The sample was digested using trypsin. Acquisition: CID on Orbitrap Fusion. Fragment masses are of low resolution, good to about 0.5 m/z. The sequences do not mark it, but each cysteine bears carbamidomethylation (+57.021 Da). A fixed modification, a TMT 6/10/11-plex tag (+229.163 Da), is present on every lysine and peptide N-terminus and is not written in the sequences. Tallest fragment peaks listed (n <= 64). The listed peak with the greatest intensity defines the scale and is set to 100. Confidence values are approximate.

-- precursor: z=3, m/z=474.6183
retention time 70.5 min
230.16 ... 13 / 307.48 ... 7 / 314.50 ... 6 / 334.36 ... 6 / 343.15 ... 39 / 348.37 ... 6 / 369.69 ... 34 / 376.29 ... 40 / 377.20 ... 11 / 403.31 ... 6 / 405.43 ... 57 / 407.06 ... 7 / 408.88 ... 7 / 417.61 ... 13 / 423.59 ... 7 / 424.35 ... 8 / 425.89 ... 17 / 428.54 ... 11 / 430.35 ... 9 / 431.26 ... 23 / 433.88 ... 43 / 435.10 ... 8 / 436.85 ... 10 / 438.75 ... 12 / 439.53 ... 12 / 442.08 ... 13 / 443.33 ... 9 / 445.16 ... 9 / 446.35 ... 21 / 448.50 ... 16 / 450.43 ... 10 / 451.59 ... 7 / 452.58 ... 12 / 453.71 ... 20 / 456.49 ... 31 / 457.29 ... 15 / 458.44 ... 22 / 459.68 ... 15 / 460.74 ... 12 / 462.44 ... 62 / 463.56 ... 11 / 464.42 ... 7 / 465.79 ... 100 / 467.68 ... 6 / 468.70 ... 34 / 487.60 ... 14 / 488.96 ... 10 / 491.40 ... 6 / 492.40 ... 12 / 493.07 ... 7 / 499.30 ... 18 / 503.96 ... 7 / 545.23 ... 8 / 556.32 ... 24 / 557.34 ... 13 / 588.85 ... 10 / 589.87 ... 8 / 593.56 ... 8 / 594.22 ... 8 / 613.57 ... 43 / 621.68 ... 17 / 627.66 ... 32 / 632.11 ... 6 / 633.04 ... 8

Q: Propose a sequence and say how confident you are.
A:
1. VPLAGAAGGPGIGR | firm, 98%

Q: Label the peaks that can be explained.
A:
y5	499.30
y6	556.32
y7	613.57
y8²⁺	343.15
b7²⁺	405.43
b8²⁺	433.88
b9²⁺	462.44
prec-H2O³⁺	468.70